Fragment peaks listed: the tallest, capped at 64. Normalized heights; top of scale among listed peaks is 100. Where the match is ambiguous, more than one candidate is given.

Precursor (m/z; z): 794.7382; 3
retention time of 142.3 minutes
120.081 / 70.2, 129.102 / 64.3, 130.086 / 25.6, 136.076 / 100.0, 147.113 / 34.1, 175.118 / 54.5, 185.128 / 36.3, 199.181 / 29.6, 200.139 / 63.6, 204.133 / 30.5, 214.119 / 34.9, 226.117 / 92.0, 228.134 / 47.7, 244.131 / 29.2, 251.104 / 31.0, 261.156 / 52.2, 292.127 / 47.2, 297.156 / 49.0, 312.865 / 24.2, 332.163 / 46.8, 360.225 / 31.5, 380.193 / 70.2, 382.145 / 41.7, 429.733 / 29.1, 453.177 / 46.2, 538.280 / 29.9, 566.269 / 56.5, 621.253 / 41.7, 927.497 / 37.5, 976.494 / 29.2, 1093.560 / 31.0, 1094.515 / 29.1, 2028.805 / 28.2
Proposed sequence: LAM[Oxidation]YAPQATVNIIDDYQVVNK (probable)
Modified residues: oxidation on M3
Molecular formula: C106H168N26O34S
Bond coverage: 7 of 20
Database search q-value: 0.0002
Organism: Proteus mirabilis
Observed mass: 2381.193 Da
Labelled peaks:
  129.102 y1-H2O
  130.086 y1-NH3
  136.076 Imm-Y
  147.113 y1
  185.128 b2
  244.131 y2-NH3
  261.156 y2
  297.156 int. APQ
  332.163 b3
  360.225 y3
  382.145 int. AM[Oxidation]Y
  453.177 int. AM[Oxidation]YA
  538.280 y9-H2O^2
  566.269 b5
  1093.560 y9

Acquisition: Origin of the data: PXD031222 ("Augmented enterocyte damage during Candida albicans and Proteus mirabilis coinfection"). Species in the dataset: Candida albicans and Proteus mirabilis HI4320. Experimental condition: strain: HI4320; medium: KBM cell culture medium; treatment: none (unconditioned medium); time: 5 h. The digesting enzyme was trypsin. Note that the instrument was Q Exactive HF.